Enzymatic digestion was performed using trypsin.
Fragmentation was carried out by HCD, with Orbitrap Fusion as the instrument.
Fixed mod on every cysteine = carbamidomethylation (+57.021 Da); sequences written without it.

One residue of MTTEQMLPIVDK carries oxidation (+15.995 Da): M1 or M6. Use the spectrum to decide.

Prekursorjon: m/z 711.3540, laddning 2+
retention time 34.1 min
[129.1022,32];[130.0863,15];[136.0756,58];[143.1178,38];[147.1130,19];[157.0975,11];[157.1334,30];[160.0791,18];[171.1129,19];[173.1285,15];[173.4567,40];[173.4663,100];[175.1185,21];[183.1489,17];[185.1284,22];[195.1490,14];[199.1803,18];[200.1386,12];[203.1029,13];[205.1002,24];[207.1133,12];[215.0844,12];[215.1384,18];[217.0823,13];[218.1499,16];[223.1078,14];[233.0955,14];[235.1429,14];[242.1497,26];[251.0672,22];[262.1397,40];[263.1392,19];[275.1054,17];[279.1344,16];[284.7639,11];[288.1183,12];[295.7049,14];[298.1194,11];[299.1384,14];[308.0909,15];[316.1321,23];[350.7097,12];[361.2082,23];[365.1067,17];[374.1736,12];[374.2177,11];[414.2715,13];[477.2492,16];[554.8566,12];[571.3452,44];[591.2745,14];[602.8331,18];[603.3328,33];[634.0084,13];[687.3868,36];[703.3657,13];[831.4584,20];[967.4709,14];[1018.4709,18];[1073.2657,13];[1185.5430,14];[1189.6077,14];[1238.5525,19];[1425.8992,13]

The location is M6: MTTEQM[Oxidation]LPIVDK. The ion evidence from b2 at 233.0955, y7 at 831.4584 and y10 at 1189.6077 matches a modified M6 and not a modification on M1.

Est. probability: 99%
Peak labels:
- 129.1022: y1-H2O
- 130.0863: y1-NH3
- 147.1130: y1
- 205.1002: a2
- 215.0844: b2-H2O
- 233.0955: b2
- 262.1397: y2
- 316.1321: b3-H2O
- 361.2082: y3
- 571.3452: y5
- 831.4584: y7
- 1189.6077: y10